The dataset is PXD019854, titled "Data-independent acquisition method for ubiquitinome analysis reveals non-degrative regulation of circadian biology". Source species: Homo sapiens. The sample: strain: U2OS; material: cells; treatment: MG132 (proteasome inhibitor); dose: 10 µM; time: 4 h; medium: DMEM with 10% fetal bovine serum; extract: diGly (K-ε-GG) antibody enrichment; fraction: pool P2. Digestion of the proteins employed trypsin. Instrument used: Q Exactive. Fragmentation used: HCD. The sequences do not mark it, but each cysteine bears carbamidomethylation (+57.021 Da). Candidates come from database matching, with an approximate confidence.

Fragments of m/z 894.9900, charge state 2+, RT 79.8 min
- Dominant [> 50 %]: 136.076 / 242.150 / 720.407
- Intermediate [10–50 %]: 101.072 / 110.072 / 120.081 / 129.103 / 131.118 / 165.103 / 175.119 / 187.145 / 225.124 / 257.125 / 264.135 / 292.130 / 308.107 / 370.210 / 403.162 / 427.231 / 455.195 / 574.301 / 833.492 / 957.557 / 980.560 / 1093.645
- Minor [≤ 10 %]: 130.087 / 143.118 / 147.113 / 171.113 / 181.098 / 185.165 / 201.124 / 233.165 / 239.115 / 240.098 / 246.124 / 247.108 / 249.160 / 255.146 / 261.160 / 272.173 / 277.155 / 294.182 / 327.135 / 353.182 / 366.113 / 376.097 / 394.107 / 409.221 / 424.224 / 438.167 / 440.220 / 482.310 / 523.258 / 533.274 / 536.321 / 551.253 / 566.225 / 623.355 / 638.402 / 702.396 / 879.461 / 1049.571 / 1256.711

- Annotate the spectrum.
  147.113 -> y1 +K, 294.182 -> y2 +F, 536.321 -> y3 +K[+114.0429], 623.355 -> y4 +S, 720.407 -> y5 +P, 833.492 -> y6 +I, 980.560 -> y7 +F, 1093.645 -> y8 +I, 1256.711 -> y9 +Y, 242.150 -> b2 +LQ, 370.210 -> b3 +Q, 533.274 -> b4 +Y, 129.103 -> y1-H2O, 130.087 -> y1-NH3, 277.155 -> y2-NH3, 702.396 -> y5-H2O, 225.124 -> b2-NH3, 353.182 -> b3-NH3, 233.165 -> internal IF-CO, 257.125 -> internal QQ, 261.160 -> internal IF, 264.135 -> internal QY-CO, 292.130 -> internal QY, 327.135 -> internal YY, 409.221 -> internal PSK[+114.0429]-H2O, 424.224 -> internal YIF, 427.231 -> internal PSK[+114.0429], 440.220 -> internal YYI, 455.195 -> internal QYY, 574.301 -> internal PSK[+114.0429]F, 101.072 -> imm Q, 120.081 -> imm F, 136.076 -> imm Y

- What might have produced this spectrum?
  LQQYYIFIPSK[+114.0429]FK
How sure: 99%

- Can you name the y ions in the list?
  y1, y2, y3, y4, y5, y6, y7, y8 and y9.